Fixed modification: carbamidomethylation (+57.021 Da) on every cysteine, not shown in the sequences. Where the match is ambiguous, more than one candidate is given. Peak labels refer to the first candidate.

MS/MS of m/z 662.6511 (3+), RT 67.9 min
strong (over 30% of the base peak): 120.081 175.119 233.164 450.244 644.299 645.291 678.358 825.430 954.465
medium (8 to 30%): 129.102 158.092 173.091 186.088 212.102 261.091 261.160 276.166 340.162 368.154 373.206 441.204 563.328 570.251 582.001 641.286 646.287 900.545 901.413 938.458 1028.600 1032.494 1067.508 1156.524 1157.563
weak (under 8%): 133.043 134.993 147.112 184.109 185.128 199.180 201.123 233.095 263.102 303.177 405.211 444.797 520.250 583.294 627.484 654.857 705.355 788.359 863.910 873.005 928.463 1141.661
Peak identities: y1 at 175.119 | y2 at 303.177 | y3 at 450.244 | y4 at 563.328 | y5 at 678.358 | y6 at 825.430 | y7 at 954.465 | y9 at 1156.524 | b2 at 261.160 | b9 at 1032.494 | y1-NH3 at 158.092 | y8-H2O at 1067.508 | b5-NH3 at 583.294 | a2 at 233.164 | internal PN-CO at 184.109 | internal PN at 212.102 | internal ME-CO at 233.095 | internal ME at 261.091 | internal FD at 263.102 | internal PNQ at 340.162 | internal PNQTE at 570.251 | internal PNQTEA at 641.286 | immonium F at 120.081
Call: FIPNQTEAMEFDIFQR 99%
Formula: C90H132N22O27S | Theoretical neutral mass: 1984.9353 Da | Error: -1.9 ppm | Matched intensity: 53% | Bonds covered: 9 of 15 | Taxon: Homo sapiens | Neutral mass: 1984.931 Da

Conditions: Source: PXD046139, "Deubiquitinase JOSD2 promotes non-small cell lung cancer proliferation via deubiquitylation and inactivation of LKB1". Biological source: Homo sapiens. Sample conditions: material: cell lysate affinity pull-down. Protein digestion was performed with trypsin. Spectra from Q Exactive Plus, fragmentation method HCD.